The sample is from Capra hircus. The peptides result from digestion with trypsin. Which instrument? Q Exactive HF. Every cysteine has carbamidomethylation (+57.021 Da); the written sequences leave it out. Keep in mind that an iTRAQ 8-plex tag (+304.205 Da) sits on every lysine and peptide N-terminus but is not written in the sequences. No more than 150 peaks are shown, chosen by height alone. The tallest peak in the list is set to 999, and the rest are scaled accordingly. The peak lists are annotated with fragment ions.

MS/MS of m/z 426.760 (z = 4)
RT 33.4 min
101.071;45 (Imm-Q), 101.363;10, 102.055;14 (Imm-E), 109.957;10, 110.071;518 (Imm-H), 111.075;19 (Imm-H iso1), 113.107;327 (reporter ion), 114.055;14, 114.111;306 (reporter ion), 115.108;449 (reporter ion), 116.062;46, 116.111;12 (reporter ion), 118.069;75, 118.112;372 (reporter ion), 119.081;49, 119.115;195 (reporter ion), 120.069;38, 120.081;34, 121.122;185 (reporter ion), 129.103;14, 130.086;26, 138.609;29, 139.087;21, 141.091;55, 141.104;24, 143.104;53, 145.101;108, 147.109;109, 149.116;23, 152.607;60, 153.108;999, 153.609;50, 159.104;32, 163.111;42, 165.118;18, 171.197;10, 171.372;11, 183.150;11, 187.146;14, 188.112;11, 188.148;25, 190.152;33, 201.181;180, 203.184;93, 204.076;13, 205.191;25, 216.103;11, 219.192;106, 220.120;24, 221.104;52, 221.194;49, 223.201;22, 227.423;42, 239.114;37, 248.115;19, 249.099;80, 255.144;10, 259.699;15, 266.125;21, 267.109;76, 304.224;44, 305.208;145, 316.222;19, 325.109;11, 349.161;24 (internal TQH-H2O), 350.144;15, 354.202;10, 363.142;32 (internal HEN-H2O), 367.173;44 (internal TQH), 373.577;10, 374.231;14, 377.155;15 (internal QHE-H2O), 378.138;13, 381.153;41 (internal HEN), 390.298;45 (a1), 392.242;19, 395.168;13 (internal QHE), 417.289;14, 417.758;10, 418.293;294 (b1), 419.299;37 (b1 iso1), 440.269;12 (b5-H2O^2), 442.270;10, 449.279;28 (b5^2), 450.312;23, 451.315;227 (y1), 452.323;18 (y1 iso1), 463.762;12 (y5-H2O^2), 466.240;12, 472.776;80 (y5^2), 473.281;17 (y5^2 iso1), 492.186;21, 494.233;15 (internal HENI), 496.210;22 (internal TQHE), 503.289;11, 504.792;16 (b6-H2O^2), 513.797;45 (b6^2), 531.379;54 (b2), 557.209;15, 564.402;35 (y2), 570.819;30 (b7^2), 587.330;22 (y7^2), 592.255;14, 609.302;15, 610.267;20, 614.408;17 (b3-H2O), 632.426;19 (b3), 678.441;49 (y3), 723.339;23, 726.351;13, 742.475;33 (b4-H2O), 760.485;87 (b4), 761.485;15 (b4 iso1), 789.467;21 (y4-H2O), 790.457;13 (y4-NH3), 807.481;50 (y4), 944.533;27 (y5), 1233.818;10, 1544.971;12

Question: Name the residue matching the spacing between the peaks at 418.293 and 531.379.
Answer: Measured gap 113.086 versus residue mass 113.084: a match to leucine or isoleucine (L/I).

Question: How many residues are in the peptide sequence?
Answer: It has 9 residues.

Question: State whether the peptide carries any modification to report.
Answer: No, there is none to report.

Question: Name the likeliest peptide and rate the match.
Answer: LLTQHENIK, very high, 99%

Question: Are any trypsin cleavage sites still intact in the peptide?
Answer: Missed cleavages: none.